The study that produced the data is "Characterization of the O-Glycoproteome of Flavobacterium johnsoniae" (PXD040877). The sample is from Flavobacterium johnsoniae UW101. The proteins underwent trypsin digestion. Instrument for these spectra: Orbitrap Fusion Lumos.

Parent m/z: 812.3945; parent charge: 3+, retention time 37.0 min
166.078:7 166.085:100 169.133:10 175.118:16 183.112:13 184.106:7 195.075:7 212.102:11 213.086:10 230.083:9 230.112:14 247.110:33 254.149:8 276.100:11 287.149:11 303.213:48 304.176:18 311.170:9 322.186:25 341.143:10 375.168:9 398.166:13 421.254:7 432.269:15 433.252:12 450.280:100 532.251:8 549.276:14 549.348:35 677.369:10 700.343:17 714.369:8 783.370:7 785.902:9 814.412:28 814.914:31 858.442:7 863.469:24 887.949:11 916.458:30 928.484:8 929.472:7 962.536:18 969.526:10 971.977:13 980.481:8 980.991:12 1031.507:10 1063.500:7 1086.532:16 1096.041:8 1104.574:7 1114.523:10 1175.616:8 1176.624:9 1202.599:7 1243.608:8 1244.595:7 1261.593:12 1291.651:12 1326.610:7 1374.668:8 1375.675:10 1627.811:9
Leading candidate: VM(ox)QTQGFGPVLFREEC(triox)VFRK
Conf.: strong
PTMs: oxidation on M2 and trioxidation on C16 | Calculated monoisotopic mass: 2434.1773 Da | Precursor error: -6.4 ppm | Bond coverage: 14 of 19 | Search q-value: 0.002 | From protein: Thioesterase-like protein (Fjoh_2629, A5FGK9) | Residues the ladder does not order: V1-M2, P9-V10, R13-E15, R19-K20
Matched peaks: 303.213 -> y2; 450.280 -> y3; 549.348 -> y4; 700.343 -> y5; 1114.523 -> y8; 1261.593 -> y9; 1374.668 -> y10; 785.902 -> y12^2; 1627.811 -> y13; 814.412 -> y13^2; 887.949 -> y14^2; 916.458 -> y15^2; 980.481 -> y16^2; 247.110 -> b2; 375.168 -> b3; 432.269 -> y3-H2O; 433.252 -> y3-NH3; 971.977 -> y16-NH3^2; 1086.532 -> y18-NH3^2; 183.112 -> b2-CH4SO; 311.170 -> b3-CH4SO; 212.102 -> int QT-H2O; 230.112 -> int QT; 254.149 -> int GPV; 276.100 -> int M(ox)Q; 304.176 -> int FR; 814.914 -> y13^2 M+1; 980.991 -> y16^2 M+1; 1375.675 -> y10 M+1